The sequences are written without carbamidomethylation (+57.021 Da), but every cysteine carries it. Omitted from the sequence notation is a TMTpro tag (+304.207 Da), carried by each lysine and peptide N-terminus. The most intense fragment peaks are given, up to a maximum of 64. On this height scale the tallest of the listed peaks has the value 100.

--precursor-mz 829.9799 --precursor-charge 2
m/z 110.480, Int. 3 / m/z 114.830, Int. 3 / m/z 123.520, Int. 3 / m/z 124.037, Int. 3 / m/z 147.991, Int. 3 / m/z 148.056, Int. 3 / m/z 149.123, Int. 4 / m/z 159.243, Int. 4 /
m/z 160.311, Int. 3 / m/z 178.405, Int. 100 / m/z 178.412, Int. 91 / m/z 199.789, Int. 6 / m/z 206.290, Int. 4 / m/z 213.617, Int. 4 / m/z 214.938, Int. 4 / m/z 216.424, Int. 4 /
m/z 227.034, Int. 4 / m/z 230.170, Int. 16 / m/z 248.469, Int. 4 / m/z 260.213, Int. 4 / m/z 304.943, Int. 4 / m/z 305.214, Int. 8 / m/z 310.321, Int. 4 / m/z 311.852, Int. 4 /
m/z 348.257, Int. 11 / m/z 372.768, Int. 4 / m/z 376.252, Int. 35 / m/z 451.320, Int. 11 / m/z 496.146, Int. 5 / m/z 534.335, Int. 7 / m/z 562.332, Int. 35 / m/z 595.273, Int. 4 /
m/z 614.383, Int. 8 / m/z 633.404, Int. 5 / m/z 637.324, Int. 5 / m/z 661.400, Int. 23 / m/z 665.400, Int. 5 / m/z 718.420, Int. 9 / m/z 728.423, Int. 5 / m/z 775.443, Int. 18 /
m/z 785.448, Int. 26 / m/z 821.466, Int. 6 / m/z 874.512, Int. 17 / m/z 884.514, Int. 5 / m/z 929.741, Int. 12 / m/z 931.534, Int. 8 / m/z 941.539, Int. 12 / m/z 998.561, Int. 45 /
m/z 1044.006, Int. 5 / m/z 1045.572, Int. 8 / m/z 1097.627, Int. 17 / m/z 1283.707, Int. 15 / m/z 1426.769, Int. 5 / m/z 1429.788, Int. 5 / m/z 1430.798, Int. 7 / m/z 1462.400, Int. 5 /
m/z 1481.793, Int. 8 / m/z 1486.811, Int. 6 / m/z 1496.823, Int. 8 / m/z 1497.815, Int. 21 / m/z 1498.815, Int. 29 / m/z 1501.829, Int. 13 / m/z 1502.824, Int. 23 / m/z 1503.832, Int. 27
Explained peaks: 451.320 -> y1 +K; 614.383 -> y2 +Y; 728.423 -> y3 +N; 785.448 -> y4 +G; 884.514 -> y5 +V; 941.539 -> y6 +G; 998.561 -> y7 +G; 1097.627 -> y8 +V; 1283.707 -> y9 +W; 376.252 -> b1 +A; 562.332 -> b2 +W; 661.400 -> b3 +V; 718.420 -> b4 +G; 775.443 -> b5 +G; 874.512 -> b6 +V; 931.534 -> b7 +G; 1045.572 -> b8 +N; 348.257 -> a1; 534.335 -> a2; 633.404 -> a3; 821.466 -> precursor-NH3²⁺; 305.214 -> cleaved tag
Candidates:
1) AWVGGVGNYK (confident)
Modifications: only the fixed ones; Chemical formula: C65[13C]14H121N15[15N]4O19; Precursor error: +0.9 ppm; Share of listed intensity explained: 41%; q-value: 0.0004; Species: Homo sapiens; Residues whose order the peaks leave open: none

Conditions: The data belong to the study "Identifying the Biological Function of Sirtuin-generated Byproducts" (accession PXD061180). Species: Homo sapiens. Experimental condition: strain: HCT116; material: cell lysate; extract: soluble fraction after 48-58 °C heat gradient; multiplexed treatments: water control, O-acetyl-ADP-ribose, ADP-ribose, nicotinamide, NAD, AMP (1 mM each). Digestion enzyme: trypsin. Acquisition details: instrument Orbitrap Fusion Lumos, fragmentation HCD.